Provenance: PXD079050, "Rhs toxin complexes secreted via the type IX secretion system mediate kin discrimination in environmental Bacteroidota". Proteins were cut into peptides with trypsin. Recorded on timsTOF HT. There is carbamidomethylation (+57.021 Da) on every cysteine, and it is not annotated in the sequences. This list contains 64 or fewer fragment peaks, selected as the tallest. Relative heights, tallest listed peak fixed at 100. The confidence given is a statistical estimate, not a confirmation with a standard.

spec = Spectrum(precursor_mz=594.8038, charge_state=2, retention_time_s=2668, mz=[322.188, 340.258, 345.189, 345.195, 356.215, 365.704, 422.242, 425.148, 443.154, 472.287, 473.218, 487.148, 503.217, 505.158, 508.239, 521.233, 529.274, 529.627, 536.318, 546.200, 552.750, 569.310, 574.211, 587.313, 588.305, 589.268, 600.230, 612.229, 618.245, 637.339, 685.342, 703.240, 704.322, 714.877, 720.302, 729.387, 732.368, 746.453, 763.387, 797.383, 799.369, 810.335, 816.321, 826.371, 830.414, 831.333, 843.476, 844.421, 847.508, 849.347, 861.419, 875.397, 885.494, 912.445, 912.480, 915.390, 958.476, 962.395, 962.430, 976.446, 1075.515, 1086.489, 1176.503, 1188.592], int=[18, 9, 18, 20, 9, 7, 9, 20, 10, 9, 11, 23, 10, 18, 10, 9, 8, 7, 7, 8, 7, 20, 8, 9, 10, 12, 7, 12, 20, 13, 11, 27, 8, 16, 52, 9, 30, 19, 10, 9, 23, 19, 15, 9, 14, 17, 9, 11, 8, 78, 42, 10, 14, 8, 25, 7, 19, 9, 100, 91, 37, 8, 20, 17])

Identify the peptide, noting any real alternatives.
LVDEYFGAFK [0.99]

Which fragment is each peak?
- 422.242: y4
- 569.310: y5
- 861.419: y7
- 976.446: y8
- 1075.515: y9
- 1188.592: p